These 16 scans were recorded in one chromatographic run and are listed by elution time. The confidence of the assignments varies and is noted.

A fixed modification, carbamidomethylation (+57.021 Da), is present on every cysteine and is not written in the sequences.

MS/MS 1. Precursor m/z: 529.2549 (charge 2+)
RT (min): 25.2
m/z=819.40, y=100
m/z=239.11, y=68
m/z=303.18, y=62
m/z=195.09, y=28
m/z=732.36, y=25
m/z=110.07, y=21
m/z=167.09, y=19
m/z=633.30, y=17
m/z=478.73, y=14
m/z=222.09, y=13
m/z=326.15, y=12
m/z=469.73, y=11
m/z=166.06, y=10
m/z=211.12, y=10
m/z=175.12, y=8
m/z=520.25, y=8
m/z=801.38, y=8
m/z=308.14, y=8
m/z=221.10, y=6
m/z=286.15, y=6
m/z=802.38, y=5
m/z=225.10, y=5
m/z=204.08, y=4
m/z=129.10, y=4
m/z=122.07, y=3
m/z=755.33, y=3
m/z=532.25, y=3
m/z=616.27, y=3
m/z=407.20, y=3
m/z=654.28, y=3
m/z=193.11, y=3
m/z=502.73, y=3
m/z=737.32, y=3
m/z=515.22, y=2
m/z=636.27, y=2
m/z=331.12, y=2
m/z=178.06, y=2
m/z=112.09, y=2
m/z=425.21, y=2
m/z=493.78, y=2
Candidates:
#1 THSVTNDQR (prob. 99%)
Organism: Dehalobacter restrictus
Peptide ends: one end was not made by the enzyme
Peak annotations: 110.07 = Imm-H | 112.09 = Imm-R-NH3 | 175.12 = y_1 | 211.12 = a_2 | 221.10 = b_2-H2O | 225.10 = int(HS) | 239.11 = b_2 | 286.15 = y_2-NH3 | 303.18 = y_2 | 308.14 = b_3-H2O | 326.15 = b_3 | 331.12 = int(TND) | 407.20 = b_4-H2O | 425.21 = b_4 | 469.73 = y_8-H2O 2+ | 478.73 = y_8 2+ | 515.22 = y_4-NH3 | 520.25 = precursor-H2O 2+ | 532.25 = y_4 | 616.27 = y_5-NH3 | 633.30 = y_5 | 732.36 = y_6 | 737.32 = b_7-H2O | 755.33 = b_7 | 801.38 = y_7-H2O | 802.38 = y_7-NH3 | 819.40 = y_7

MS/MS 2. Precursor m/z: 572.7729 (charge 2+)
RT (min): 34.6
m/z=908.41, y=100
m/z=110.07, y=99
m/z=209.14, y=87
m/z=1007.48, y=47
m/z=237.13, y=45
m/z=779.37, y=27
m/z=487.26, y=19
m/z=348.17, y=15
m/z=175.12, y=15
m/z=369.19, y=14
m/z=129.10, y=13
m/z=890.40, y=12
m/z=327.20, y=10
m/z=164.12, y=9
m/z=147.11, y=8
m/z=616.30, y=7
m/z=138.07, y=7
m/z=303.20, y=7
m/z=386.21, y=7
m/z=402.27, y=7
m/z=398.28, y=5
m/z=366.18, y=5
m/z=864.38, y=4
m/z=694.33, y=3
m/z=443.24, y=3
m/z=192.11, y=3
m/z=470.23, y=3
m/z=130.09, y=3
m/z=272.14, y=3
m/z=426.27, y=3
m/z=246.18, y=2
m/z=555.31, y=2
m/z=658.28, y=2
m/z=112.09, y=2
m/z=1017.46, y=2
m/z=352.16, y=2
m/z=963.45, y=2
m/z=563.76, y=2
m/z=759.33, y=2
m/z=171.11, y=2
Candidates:
#1 HVEYETPNR (prob. 99%)
Peptide ends: one end was not made by the enzyme
Peak annotations: 110.07 = Imm-H | 112.09 = Imm-R-NH3 | 175.12 = y_1 | 209.14 = a_2 | 237.13 = b_2 | 272.14 = y_2-NH3 | 348.17 = b_3-H2O | 366.18 = b_3 | 369.19 = y_3-NH3 | 386.21 = y_3 | 470.23 = y_4-NH3 | 487.26 = y_4 | 616.30 = y_5 | 658.28 = b_5 | 759.33 = b_6 | 779.37 = y_6 | 890.40 = y_7-H2O | 908.41 = y_7 | 1007.48 = y_8

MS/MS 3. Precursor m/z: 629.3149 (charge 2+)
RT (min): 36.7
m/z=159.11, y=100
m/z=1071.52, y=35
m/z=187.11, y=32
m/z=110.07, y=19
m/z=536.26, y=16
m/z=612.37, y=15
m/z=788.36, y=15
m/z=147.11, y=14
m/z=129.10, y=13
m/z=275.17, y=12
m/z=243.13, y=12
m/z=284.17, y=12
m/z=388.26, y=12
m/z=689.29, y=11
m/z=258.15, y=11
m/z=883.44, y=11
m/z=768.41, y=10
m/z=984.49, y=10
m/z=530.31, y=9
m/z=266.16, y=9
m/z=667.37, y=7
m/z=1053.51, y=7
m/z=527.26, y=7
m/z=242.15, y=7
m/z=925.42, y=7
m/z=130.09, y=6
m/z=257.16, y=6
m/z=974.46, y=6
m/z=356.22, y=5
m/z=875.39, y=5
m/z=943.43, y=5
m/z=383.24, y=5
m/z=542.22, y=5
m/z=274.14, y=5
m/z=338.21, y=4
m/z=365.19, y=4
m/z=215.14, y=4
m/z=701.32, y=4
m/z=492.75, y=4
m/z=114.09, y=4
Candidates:
#1 SVSTDTHFVHK (prob. 99%)
Peptide ends: one end was not made by the enzyme
Peak annotations: 110.07 = Imm-H | 129.10 = y_1-H2O | 130.09 = y_1-NH3 | 147.11 = y_1 | 159.11 = a_2 | 187.11 = b_2 | 266.16 = y_2-H2O | 274.14 = b_3 | 284.17 = y_2 | 383.24 = y_3 | 492.75 = y_8 2+ | 527.26 = y_9-H2O 2+ | 530.31 = y_4 | 536.26 = y_9 2+ | 667.37 = y_5 | 768.41 = y_6 | 875.39 = b_8 | 883.44 = y_7 | 974.46 = b_9 | 984.49 = y_8 | 1053.51 = y_9-H2O | 1071.52 = y_9

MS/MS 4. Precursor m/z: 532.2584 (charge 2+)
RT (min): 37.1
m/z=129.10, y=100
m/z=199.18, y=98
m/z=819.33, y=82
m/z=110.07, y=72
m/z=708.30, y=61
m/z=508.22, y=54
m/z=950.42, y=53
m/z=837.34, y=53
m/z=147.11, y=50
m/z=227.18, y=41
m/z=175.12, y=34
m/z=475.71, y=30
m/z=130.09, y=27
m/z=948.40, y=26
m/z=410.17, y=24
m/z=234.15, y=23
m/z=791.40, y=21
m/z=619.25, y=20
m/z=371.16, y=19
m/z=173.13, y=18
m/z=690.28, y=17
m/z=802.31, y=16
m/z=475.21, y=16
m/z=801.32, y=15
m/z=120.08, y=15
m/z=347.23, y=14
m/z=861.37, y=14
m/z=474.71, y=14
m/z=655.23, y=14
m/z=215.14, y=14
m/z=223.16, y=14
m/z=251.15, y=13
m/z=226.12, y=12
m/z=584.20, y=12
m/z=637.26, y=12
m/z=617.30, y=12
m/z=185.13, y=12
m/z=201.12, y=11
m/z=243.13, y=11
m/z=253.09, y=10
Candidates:
#1 LSDEHDAFK via the M+2 peak (prob. 80%)
#2 ILESSEEEK (prob. 5%)
#3 anything else (prob. 15%)
More than one peptide fits the precursor and some of the fragments.
Peak annotations, assuming the first: 110.07 = Imm-H | 120.08 = Imm-F | 129.10 = y_1-H2O | 130.09 = y_1-NH3 | 147.11 = y_1 | 173.13 = a_2 | 201.12 = b_2 | 474.71 = y_8 2+ | 475.21 = y_8 2+ 13C | 475.71 = y_8 2+ 13C2 | 617.30 = y_5 | 861.37 = y_7 | 948.40 = y_8

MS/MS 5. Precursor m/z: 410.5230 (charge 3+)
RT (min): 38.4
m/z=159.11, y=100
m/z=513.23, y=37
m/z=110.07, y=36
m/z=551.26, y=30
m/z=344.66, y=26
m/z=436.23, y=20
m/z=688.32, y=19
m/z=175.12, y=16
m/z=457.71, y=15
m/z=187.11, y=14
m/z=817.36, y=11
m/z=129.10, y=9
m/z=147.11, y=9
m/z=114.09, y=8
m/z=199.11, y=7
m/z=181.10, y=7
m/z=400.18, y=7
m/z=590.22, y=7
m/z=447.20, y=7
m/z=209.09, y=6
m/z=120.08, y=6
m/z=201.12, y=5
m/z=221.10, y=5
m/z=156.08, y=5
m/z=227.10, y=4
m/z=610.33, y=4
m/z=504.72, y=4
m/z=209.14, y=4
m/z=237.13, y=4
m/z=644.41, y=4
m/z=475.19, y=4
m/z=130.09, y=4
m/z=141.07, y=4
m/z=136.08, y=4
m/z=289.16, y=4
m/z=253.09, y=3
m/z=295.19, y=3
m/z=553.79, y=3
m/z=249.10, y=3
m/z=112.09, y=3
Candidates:
#1 SVEPEHDFNR (prob. 99%)
Peptide ends: one end was not made by the enzyme
Peak annotations: 110.07 = Imm-H | 112.09 = Imm-R-NH3 | 120.08 = Imm-F | 159.11 = a_2 | 175.12 = y_1 | 187.11 = b_2 | 199.11 = int(EP-CO) | 209.09 = int(EP-H2O) | 227.10 = int(EP) | 253.09 = int(HD) | 289.16 = y_2 | 344.66 = y_5 2+ | 400.18 = y_6-H2O 2+ | 436.23 = y_3 | 457.71 = y_7 2+ | 513.23 = y_8-H2O 2+ | 551.26 = y_4 | 688.32 = y_5 | 817.36 = y_6

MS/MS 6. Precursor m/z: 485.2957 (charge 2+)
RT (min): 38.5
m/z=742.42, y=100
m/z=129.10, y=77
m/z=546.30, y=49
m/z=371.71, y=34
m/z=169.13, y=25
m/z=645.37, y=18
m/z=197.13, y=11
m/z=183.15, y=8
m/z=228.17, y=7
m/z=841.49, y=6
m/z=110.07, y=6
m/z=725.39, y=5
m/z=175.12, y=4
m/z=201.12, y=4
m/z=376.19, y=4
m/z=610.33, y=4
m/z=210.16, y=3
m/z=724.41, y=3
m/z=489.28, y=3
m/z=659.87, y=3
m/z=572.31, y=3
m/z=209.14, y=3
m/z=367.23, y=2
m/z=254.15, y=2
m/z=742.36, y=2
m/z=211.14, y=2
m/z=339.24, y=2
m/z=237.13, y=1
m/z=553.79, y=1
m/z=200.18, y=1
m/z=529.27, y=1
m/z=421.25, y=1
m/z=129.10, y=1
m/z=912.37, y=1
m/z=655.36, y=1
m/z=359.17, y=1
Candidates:
#1 KVPVGISNR (prob. 99%)
Peptide ends: one end was not made by the enzyme
Peak annotations: 169.13 = int(VP-CO) | 175.12 = y_1 | 197.13 = int(VP) | 200.18 = a_2 | 201.12 = int(IS) | 210.16 = b_2-H2O | 211.14 = b_2-NH3 | 228.17 = b_2 | 254.15 = int(PVG) | 359.17 = y_3-NH3 | 367.23 = int(PVGI) | 371.71 = y_7 2+ | 376.19 = y_3 | 421.25 = y_8 2+ | 489.28 = y_4 | 529.27 = y_5-NH3 | 546.30 = y_5 | 645.37 = y_6 | 724.41 = y_7-H2O | 725.39 = y_7-NH3 | 742.42 = y_7 | 841.49 = y_8

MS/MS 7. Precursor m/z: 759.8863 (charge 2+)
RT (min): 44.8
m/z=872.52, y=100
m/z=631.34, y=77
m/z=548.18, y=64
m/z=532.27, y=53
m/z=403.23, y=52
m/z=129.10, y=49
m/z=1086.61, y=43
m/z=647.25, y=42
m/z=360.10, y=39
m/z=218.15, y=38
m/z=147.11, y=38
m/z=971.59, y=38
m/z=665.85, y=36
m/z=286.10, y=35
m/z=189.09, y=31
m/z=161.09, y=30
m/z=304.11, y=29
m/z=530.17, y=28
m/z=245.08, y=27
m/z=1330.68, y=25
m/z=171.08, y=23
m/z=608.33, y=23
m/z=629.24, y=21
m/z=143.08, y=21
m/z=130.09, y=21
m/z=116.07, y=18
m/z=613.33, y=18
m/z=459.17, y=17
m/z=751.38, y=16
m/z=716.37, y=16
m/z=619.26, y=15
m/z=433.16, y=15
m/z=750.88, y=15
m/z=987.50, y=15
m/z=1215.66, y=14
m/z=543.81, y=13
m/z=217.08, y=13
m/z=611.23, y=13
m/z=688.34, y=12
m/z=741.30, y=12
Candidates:
#1 STDEDVIKVEGQAK (prob. 99%)
Peak annotations: 129.10 = y_1-H2O | 130.09 = y_1-NH3 | 147.11 = y_1 | 161.09 = a_2 | 171.08 = b_2-H2O | 189.09 = b_2 | 217.08 = int(TD) | 218.15 = y_2 | 245.08 = int(DE) | 286.10 = b_3-H2O | 304.11 = b_3 | 360.10 = int(DED) | 403.23 = y_4 | 433.16 = b_4 | 459.17 = int(DEDV) | 530.17 = b_5-H2O | 532.27 = y_5 | 543.81 = y_10 2+ | 548.18 = b_5 | 608.33 = y_11 2+ | 613.33 = y_6-H2O | 619.26 = a_6 | 629.24 = b_6-H2O | 631.34 = y_6 | 647.25 = b_6 | 665.85 = y_12 2+ | 716.37 = y_13 2+ | 750.88 = precursor-H2O 2+ | 751.38 = precursor-NH3 2+ | 872.52 = y_8 | 971.59 = y_9 | 987.50 = b_9 | 1086.61 = y_10 | 1215.66 = y_11 | 1330.68 = y_12

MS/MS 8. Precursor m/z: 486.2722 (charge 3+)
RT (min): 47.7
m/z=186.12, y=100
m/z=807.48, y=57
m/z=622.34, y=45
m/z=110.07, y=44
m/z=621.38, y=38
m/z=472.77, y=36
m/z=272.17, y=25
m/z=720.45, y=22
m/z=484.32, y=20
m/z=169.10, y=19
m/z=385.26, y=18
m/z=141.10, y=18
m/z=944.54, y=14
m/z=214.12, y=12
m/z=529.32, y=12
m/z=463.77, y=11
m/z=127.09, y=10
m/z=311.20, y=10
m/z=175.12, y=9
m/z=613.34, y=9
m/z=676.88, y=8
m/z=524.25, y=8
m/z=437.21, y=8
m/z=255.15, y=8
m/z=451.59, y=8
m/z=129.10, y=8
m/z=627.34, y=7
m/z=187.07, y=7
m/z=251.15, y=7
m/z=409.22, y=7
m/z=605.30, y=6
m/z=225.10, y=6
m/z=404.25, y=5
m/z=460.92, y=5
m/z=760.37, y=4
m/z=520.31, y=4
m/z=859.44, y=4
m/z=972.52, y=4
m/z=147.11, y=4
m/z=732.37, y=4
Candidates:
#1 NVGELHSVHVIPR (prob. 99%)
Peak annotations: 110.07 = Imm-H | 175.12 = y_1 | 186.12 = a_2 | 187.07 = int(GE) | 214.12 = b_2 | 225.10 = int(HS) | 251.15 = int(LH) | 255.15 = y_2-NH3 | 272.17 = y_2 | 311.20 = y_5 2+ | 385.26 = y_3 | 404.25 = y_7 2+ | 437.21 = int(GELH) | 463.77 = y_8-H2O 2+ | 472.77 = y_8 2+ | 484.32 = y_4 | 520.31 = y_9-H2O 2+ | 529.32 = y_9 2+ | 613.34 = y_11-H2O 2+ | 621.38 = y_5 | 622.34 = y_11 2+ | 720.45 = y_6 | 807.48 = y_7 | 944.54 = y_8

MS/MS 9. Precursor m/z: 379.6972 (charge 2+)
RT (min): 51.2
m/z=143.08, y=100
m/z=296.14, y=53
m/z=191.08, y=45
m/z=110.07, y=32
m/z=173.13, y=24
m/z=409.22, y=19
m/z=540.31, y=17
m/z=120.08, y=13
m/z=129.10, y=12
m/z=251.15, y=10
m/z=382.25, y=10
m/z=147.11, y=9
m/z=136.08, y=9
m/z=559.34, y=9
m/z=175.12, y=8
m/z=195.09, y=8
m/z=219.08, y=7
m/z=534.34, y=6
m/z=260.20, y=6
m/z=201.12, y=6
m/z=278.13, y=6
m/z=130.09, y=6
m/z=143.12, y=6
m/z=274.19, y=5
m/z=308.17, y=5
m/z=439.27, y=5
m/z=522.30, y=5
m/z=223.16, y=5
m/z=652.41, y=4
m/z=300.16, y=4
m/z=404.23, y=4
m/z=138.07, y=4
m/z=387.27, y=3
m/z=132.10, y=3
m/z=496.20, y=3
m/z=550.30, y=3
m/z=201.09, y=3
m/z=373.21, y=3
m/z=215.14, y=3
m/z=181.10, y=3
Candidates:
#1 SMTGHLL (prob. 65%)
#2 anything else (prob. 35%)
Peak annotations: 110.07 = Imm-H | 132.10 = y_1 | 191.08 = a_2 | 219.08 = b_2 | 278.13 = int(TGH-H2O) | 296.14 = int(TGH) | 308.17 = int(GHL) | 382.25 = y_3 | 409.22 = int(TGHL) | 439.27 = y_4 | 496.20 = b_5-H2O | 522.30 = y_5-H2O | 540.31 = y_5

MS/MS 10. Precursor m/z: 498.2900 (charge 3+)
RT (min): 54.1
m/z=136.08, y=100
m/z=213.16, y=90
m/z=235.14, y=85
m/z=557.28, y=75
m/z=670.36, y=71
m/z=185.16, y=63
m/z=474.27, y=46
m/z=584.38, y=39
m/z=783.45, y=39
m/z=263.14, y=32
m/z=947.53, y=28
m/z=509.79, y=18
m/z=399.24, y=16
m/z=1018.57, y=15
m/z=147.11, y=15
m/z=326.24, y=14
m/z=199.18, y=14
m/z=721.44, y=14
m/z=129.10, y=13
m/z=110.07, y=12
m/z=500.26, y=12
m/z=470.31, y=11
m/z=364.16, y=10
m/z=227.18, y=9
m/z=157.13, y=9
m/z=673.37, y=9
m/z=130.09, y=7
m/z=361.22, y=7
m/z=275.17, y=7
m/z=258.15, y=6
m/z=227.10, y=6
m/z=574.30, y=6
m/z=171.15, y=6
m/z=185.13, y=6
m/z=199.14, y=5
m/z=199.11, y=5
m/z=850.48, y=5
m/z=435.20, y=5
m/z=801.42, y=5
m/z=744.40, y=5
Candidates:
#1 YVVLAPEHPLVQK (prob. 99%)
Peptide ends: one end was not made by the enzyme
Peak annotations: 110.07 = Imm-H | 129.10 = y_1-H2O | 130.09 = y_1-NH3 | 136.08 = Imm-Y | 147.11 = y_1 | 157.13 = int(LA-CO) | 171.15 = int(VV-CO) | 185.13 = int(LA) | 185.16 = int(VL-CO) | 199.11 = int(PE-CO) | 199.14 = int(VV) | 213.16 = int(VL) | 227.10 = int(PE) | 235.14 = a_2 | 258.15 = y_2-NH3 | 263.14 = b_2 | 275.17 = y_2 | 361.22 = y_6 2+ | 364.16 = int(PEH) | 435.20 = int(APEH) | 474.27 = y_8 2+ | 509.79 = y_9 2+ | 574.30 = int(PEHPL) | 584.38 = y_5 | 673.37 = int(PEHPLV) | 721.44 = y_6 | 850.48 = y_7 | 947.53 = y_8 | 1018.57 = y_9

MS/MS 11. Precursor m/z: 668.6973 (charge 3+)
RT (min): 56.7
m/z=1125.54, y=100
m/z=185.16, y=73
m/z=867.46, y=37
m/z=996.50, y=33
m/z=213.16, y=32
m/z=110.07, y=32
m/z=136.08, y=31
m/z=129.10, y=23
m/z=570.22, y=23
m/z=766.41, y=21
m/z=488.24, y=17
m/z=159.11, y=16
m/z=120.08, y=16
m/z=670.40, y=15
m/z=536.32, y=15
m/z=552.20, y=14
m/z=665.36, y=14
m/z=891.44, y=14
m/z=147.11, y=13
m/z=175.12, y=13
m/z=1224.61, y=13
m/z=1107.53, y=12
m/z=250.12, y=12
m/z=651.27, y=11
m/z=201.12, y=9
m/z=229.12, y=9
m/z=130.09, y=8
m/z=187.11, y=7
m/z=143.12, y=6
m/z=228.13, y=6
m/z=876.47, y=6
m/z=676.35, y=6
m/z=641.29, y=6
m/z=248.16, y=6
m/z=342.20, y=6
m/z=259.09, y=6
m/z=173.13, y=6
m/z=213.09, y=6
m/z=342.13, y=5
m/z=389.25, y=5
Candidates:
#1 SVLDHVVLHQTVIGEETK (prob. 90%)
Peptide ends: one end was not made by the enzyme
Peak annotations: 110.07 = Imm-H | 129.10 = y_1-H2O | 130.09 = y_1-NH3 | 147.11 = y_1 | 159.11 = a_2 | 187.11 = b_2 | 248.16 = y_2 | 488.24 = y_4-H2O | 676.35 = y_6 | 876.47 = y_8

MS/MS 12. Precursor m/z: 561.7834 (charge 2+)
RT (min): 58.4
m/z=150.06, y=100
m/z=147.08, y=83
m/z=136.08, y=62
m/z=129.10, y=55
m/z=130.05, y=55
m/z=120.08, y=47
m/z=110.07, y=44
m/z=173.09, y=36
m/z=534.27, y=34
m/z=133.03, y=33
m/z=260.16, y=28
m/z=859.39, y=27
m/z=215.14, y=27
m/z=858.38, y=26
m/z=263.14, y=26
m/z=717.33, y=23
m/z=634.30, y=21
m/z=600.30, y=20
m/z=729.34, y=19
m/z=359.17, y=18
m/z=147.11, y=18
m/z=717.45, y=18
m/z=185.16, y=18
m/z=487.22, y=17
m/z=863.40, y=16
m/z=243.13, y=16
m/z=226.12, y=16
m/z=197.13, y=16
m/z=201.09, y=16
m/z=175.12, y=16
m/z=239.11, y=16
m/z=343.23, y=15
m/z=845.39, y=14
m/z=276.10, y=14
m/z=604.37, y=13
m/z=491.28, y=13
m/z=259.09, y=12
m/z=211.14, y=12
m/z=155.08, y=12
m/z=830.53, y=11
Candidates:
#1 HTTFFTQLQ (prob. 99%)
Peptide ends: one end was not made by the enzyme
Peak annotations: 110.07 = Imm-H | 120.08 = Imm-F | 130.05 = y_1-NH3 | 147.08 = y_1 | 239.11 = b_2 | 243.13 = y_2-NH3 | 260.16 = y_2 | 359.17 = b_6-H2O 2+ | 634.30 = b_5 | 717.33 = b_6-H2O | 845.39 = b_7-H2O | 863.40 = b_7

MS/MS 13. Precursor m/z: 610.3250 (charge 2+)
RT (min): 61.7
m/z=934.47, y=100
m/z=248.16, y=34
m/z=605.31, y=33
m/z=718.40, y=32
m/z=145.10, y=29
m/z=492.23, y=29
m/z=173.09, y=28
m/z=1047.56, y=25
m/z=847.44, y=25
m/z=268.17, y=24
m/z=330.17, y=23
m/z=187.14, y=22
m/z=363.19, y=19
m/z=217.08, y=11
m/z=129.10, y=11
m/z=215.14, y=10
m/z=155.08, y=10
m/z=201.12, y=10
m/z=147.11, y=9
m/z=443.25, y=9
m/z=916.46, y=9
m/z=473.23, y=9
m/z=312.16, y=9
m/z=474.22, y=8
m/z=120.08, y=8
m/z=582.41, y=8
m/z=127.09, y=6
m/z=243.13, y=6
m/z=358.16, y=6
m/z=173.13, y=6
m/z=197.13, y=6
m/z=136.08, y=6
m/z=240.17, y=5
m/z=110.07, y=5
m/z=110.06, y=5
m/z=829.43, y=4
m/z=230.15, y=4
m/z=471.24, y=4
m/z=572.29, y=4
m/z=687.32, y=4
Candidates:
#1 ATISELLEDTK (prob. 99%)
Peptide ends: one end was not made by the enzyme
Peak annotations: 129.10 = y_1-H2O | 145.10 = a_2 | 147.11 = y_1 | 155.08 = b_2-H2O | 173.09 = b_2 | 173.13 = int(IS-CO) | 187.14 = int(TI-CO) | 197.13 = int(TI-H2O) | 201.12 = int(IS) | 215.14 = int(TI) | 217.08 = int(SE) | 230.15 = y_2-H2O | 243.13 = int(EL) | 248.16 = y_2 | 268.17 = b_3-H2O | 312.16 = int(ISE-H2O) | 330.17 = int(ISE) | 358.16 = int(LED) | 363.19 = y_3 | 443.25 = int(ISEL) | 471.24 = int(LLED) | 474.22 = y_4-H2O | 492.23 = y_4 | 605.31 = y_5 | 718.40 = y_6 | 829.43 = y_7-H2O | 847.44 = y_7 | 916.46 = y_8-H2O | 934.47 = y_8 | 1047.56 = y_9

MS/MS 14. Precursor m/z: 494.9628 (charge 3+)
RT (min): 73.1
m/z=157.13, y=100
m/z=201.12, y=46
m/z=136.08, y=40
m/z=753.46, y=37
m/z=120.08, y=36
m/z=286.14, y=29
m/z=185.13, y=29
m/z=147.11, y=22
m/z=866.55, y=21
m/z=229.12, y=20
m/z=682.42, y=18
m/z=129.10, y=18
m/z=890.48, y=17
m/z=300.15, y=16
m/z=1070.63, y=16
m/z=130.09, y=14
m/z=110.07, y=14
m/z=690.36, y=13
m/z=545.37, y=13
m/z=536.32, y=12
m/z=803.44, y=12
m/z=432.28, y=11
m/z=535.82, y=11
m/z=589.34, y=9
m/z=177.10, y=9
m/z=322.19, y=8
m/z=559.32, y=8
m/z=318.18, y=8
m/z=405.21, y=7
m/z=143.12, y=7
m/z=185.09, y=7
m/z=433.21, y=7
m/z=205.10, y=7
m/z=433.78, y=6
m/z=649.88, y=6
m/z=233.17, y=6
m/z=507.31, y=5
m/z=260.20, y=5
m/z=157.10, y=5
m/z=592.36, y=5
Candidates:
#1 ALDLGFIAHLATIK (prob. 99%)
Peptide ends: one end was not made by the enzyme
Peak annotations: 110.07 = Imm-H | 120.08 = Imm-F | 129.10 = y_1-H2O | 130.09 = y_1-NH3 | 147.11 = y_1 | 157.13 = a_2 | 177.10 = int(GF-CO) | 185.13 = b_2 | 201.12 = int(LD-CO) | 205.10 = int(GF) | 229.12 = int(LD) | 260.20 = y_2 | 286.14 = int(DLG) | 300.15 = b_3 | 318.18 = int(LGF) | 322.19 = int(IAH) | 432.28 = y_4 | 433.21 = int(DLGF) | 433.78 = y_8 2+ | 507.31 = y_9 2+ | 535.82 = y_10 2+ | 536.32 = y_10 2+ 13C | 545.37 = y_5 | 592.36 = y_11 2+ | 649.88 = y_12 2+ | 682.42 = y_6 | 753.46 = y_7 | 866.55 = y_8 | 1070.63 = y_10

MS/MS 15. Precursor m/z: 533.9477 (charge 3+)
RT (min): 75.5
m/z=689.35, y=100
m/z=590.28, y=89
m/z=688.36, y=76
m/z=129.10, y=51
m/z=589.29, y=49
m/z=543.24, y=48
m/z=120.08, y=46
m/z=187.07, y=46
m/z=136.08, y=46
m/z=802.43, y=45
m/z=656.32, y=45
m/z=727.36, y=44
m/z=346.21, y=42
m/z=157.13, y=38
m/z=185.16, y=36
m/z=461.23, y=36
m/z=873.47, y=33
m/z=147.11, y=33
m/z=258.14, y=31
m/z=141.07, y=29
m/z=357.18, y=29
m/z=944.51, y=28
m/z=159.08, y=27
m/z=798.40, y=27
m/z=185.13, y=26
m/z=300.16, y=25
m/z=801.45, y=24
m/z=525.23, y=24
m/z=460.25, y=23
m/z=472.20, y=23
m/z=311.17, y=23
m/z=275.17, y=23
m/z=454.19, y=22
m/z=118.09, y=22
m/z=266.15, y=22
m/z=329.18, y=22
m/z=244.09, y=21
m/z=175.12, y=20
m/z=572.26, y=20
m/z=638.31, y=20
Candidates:
#1 ADGLDALAALVEN[Deamidated]AQK (prob. 98%)
Peak annotations: 129.10 = y_1-H2O | 147.11 = y_1 | 157.13 = int(AL-CO) | 159.08 = a_2 | 185.13 = int(AL) | 187.07 = b_2 | 244.09 = b_3 | 258.14 = y_2-NH3 | 275.17 = y_2 | 300.16 = int(LDA) | 329.18 = y_3-NH3 | 346.21 = y_3 | 357.18 = b_4 | 454.19 = b_5-H2O | 461.23 = y_4 | 472.20 = b_5 | 525.23 = b_6-H2O | 543.24 = b_6 | 572.26 = y_5-H2O | 590.28 = y_5 | 638.31 = b_7-H2O | 656.32 = b_7 | 689.35 = y_6 | 727.36 = b_8 | 798.40 = b_9 | 802.43 = y_7 | 873.47 = y_8 | 944.51 = y_9

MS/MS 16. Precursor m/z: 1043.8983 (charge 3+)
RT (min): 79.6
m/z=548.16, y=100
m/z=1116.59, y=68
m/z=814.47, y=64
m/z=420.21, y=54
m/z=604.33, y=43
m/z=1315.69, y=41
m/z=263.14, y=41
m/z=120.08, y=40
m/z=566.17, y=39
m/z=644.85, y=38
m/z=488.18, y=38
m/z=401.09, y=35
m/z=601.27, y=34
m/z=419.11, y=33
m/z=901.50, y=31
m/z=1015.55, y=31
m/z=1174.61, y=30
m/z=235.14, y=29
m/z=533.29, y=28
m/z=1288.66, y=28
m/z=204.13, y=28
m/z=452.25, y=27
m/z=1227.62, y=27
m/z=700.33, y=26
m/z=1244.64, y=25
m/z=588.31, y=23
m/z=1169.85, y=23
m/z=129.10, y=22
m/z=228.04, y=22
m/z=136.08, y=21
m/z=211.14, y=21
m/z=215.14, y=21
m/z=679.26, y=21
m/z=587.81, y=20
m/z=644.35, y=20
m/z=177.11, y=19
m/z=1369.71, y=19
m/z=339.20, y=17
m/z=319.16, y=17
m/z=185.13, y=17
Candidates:
#1 VYVGNGLTLADALVGSVLAAQTNSPIALTDGK via the M+1 peak (prob. 85%)
#2 anything else (prob. 15%)
Peak annotations: 129.10 = y_1-H2O | 136.08 = Imm-Y | 185.13 = int(LA) | 204.13 = y_2 | 211.14 = int(PI) | 215.14 = int(LT) | 235.14 = a_2 | 263.14 = b_2 | 319.16 = y_3 | 420.21 = y_4 | 533.29 = y_5 | 604.33 = y_6 | 814.47 = y_8 | 901.50 = y_9 | 1015.55 = y_10 | 1116.59 = y_11 | 1174.61 = b_12 | 1227.62 = y_12-NH3 | 1244.64 = y_12 | 1315.69 = y_13

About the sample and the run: The proteins underwent trypsin digestion. Setup: Orbitrap Exploris 480, HCD.